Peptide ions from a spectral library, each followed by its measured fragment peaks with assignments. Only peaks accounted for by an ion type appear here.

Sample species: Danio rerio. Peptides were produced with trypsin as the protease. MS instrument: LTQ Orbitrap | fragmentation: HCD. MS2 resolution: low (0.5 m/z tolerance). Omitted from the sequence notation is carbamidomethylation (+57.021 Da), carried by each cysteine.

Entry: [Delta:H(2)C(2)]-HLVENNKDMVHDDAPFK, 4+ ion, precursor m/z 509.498
#1 (129.15,617) y1-H2O
#2 (136.14,405) a1
#3 (147.18,618) y1
#4 (164.14,257) b1
#5 (249.11,210) a2
#6 (277.18,296) b2
#7 (294.18,164) y2
#8 (374.33,119) y3-NH3
#9 (376.12,442) b3
#10 (391.31,316) y3
#11 (462.19,550) y4
#12 (488.99,505) b8++
#13 (549.00,999) b14+++
#14 (604.22,230) b10++
#15 (619.32,347) b5
#16 (692.27,665) y6
#17 (693.28,213) y6 iso1
#18 (787.62,184) b13++
#19 (822.91,606) b14++
#20 (829.34,256) y7
#21 (830.32,276) y14++
#22 (1059.39,41) y9
#23 (1107.45,49) b9
#24 (1174.38,39) y10
#25 (1175.36,33) y10 iso1
Conf.: fairly confident

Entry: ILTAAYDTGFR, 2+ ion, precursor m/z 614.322
#1 (136.11,313) imm(Y)
#2 (175.18,116) y1
#3 (199.15,556) a2
#4 (227.20,253) b2
#5 (310.23,104) b3-H2O
#6 (328.14,129) b3
#7 (381.28,103) b4-H2O
#8 (406.32,93) y7-H2O++
#9 (470.36,82) b5
#10 (480.27,261) y4
#11 (595.30,281) y5
#12 (605.18,120) precursor-H2O++
#13 (758.28,378) y6
#14 (759.23,98) y6 iso1
#15 (829.28,461) y7
#16 (830.23,145) y7 iso1
#17 (900.38,331) y8
#18 (901.46,232) y8 iso1
#19 (983.41,54) y9-H2O
#20 (1001.44,999) y9
#21 (1002.44,417) y9 iso1
#22 (1096.57,39) y10-H2O
#23 (1114.50,227) y10
#24 (1115.47,136) y10 iso1
Conf.: confident

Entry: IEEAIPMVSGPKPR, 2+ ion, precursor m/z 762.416
#1 (215.13,95) a2
#2 (243.11,170) b2
#3 (272.27,28) y2
#4 (344.18,30) a3
#5 (372.19,125) b3
#6 (443.20,467) b4
#7 (444.25,72) b4 iso1
#8 (484.82,316) y9++
#9 (528.24,90) a5
#10 (541.37,45) y10++
#11 (554.28,56) y5
#12 (556.31,74) b5
#13 (625.42,51) a6
#14 (871.47,15) y8
#15 (951.42,26) y9-NH3
#16 (968.47,999) y9
#17 (969.46,361) y9 iso1
#18 (1152.66,36) y11
#19 (1153.79,13) y11 iso1
#20 (1281.60,58) y12
#21 (1282.68,30) y12 iso1
Conf.: confident